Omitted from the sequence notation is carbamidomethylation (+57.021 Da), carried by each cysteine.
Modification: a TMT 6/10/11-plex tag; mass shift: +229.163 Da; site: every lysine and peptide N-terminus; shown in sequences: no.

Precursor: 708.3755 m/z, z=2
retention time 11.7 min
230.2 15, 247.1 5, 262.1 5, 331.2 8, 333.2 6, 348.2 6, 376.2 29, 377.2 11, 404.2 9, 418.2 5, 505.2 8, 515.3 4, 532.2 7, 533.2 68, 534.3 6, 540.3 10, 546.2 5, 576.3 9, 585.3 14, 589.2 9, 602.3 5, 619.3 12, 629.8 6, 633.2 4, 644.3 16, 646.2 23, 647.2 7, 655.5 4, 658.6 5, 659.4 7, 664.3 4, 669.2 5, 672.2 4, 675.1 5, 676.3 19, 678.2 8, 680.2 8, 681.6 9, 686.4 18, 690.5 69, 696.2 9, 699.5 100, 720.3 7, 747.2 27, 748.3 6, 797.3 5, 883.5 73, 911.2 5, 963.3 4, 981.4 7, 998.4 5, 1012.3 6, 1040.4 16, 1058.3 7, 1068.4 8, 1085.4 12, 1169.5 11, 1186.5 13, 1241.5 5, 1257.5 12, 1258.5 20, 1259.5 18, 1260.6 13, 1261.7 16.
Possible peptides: {"TSDYTNEK": 0.99}
Modifications: only the fixed ones
Elemental formula: C55[13C]8H100N12[15N]2O22
Mass error: +1.3 ppm
Intensity explained: 44%
Cleavages seen: 6 of 7
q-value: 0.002
Source protein: Rho GTPase-activating protein 12 (ARHGAP12, Q8IWW6)
Protein positions: 356-363
Termini: one end was not made by the enzyme
Residues whose order the peaks leave open: N6-E7
Peak assignments: 331.2 = b1+, 376.2 = y1+, 418.2 = b2+, 515.3 = b3-H2O+, 533.2 = b3+, 534.3 = b3+ M+1, 602.3 = y3-NH3+, 619.3 = y3+, 678.2 = b4-H2O+, 696.2 = b4+, 699.5 = precursor-H2O++, 720.3 = y4+, 797.3 = b5+, 883.5 = y5+, 981.4 = y6-NH3+, 998.4 = y6+, 1040.4 = b7+, 1068.4 = y7-NH3+, 1085.4 = y7+

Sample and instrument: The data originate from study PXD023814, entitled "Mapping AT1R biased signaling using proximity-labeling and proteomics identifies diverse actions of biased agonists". Sampled organism(s): Homo sapiens. Enzyme: trypsin. Fragmentation was done with CID. Fragment masses are of low resolution, good to about 0.5 m/z.